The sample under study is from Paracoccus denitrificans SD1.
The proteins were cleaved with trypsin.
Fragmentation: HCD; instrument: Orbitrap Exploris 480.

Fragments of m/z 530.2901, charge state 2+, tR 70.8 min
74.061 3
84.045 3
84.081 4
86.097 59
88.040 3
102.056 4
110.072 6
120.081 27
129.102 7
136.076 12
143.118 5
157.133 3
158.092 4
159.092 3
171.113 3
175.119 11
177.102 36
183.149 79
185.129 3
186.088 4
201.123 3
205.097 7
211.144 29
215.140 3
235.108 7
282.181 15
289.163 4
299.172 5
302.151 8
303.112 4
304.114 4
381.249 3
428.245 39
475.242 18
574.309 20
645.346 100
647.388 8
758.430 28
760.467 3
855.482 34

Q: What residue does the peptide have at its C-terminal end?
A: That is arginine (R).

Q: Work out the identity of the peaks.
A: 175.119 [y1 +R]; 289.163 [y2 +N]; 475.242 [y3 +W]; 574.309 [y4 +V]; 645.346 [y5 +A]; 758.430 [y6 +I]; 855.482 [y7 +P]; 428.245 [y7 2+]; 205.097 [b2 +GF]; 302.151 [b3 +P]; 158.092 [y1-NH3]; 177.102 [a2]; 143.118 [int(AV-CO)]; 157.133 [int(IA-CO)]; 171.113 [int(AV)]; 183.149 [int(PI-CO)]; 185.129 [int(IA)]; 211.144 [int(PI)]; 282.181 [int(PIA)]; 381.249 [int(PIAV)]; 86.097 [Imm-L/I]; 120.081 [Imm-F]; 159.092 [Imm-W]

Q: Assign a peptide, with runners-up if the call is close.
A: GFPIAVWNR
Certainty: 99%

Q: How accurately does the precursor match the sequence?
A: The m/z should be 530.2904 in theory, so the error is -0.5 ppm.

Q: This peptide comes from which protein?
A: 6-phosphogluconate dehydrogenase, decarboxylating (Pden_2393, A1B4N7), residues 26 to 34.